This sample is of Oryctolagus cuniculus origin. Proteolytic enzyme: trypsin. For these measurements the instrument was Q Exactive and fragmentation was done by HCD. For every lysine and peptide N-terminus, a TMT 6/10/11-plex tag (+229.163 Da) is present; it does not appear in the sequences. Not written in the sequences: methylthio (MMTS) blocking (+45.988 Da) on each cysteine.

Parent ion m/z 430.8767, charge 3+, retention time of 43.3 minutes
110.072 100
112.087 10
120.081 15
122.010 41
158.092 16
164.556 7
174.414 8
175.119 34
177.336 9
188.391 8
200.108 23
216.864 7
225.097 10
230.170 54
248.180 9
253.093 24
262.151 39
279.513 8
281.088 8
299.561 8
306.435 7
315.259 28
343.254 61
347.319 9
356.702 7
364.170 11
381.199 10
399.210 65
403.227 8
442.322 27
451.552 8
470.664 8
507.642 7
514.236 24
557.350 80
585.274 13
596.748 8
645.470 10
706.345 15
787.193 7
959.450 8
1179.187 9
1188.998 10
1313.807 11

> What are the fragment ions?
y1 +R (175.119), y2 +S (262.151), y3 +H (399.210), y3^2+ (200.108), y4 +D (514.236), y5 +A (585.274), b1 +L (343.254), b2 +V (442.322), b3 +D (557.350), b4 +C (706.345), y1-17 (158.092), y3-18 (381.199), a1 (315.259), internal-HS (225.097), internal-DH (253.093), H immonium (110.072), R-17 immonium (112.087), intact tag (230.170)

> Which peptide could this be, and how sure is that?
LVDCADHSR
Match probability: 0.99
Close rivals: none